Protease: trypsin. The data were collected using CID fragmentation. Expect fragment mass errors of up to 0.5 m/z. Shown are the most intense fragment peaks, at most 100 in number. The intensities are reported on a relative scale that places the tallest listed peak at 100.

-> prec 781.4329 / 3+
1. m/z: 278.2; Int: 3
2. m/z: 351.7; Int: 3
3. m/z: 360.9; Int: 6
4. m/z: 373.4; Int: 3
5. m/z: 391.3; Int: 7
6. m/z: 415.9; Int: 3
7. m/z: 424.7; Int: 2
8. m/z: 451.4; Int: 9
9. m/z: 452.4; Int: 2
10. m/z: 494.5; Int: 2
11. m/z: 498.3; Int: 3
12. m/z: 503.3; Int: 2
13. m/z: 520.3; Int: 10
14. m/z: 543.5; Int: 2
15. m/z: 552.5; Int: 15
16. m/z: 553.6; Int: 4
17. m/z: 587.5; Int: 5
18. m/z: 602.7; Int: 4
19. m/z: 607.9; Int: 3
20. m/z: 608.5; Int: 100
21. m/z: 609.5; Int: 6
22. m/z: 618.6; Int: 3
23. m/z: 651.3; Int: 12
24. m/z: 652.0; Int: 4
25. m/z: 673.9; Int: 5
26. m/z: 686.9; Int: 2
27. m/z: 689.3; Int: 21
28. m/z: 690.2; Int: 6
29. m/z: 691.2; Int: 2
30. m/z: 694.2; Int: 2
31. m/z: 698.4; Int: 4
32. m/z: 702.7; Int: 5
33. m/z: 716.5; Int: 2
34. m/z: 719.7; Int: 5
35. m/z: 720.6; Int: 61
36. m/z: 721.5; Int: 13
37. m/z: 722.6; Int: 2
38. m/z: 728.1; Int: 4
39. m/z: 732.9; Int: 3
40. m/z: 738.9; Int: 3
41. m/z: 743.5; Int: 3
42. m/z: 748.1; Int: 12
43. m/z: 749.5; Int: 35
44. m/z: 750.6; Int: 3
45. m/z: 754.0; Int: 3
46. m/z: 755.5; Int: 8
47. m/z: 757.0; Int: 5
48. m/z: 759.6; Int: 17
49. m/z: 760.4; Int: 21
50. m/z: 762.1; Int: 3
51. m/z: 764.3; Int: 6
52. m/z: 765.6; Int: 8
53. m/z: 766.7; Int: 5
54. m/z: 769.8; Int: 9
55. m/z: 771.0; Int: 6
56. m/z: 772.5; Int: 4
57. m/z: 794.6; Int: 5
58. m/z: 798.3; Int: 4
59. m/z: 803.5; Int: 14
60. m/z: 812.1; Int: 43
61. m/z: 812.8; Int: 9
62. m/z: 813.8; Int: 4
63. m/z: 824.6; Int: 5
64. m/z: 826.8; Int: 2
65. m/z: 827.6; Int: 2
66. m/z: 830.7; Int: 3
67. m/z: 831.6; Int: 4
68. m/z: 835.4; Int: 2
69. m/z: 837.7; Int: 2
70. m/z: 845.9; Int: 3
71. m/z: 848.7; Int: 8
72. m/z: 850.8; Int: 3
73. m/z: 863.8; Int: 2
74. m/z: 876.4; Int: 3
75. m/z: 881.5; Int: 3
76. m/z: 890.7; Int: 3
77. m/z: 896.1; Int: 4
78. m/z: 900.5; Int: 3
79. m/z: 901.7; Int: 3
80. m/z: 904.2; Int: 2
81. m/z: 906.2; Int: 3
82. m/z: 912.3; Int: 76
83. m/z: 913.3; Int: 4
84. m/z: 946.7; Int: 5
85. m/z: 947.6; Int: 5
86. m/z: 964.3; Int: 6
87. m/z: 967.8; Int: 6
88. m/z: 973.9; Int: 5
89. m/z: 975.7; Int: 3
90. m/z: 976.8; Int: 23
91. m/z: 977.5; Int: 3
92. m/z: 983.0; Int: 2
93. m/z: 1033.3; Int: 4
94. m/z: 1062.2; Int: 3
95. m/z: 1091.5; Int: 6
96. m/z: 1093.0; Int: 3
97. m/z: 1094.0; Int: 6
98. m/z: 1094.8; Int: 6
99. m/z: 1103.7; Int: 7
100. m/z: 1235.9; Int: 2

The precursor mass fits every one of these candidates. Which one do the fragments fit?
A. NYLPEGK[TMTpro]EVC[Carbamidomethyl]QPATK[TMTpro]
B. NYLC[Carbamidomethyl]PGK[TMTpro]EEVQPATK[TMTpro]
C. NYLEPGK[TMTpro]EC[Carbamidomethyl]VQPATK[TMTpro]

Option C.

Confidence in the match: 0.99
Fragment annotation: b2 278.2; b3 391.3; y1 451.4; y1 13C 452.4; b4-NH3 503.3; b4 520.3; y2 552.5; y2 13C 553.6; y11³⁺ 608.5; y13³⁺ or b9-H2O²⁺ 689.3; y4 720.6; y4 13C 721.5; b10²⁺ 748.1; b11²⁺ 812.1; y5-NH3 831.6; y5 848.7; b13²⁺ 896.1; y11²⁺ 912.3; y12²⁺ 976.8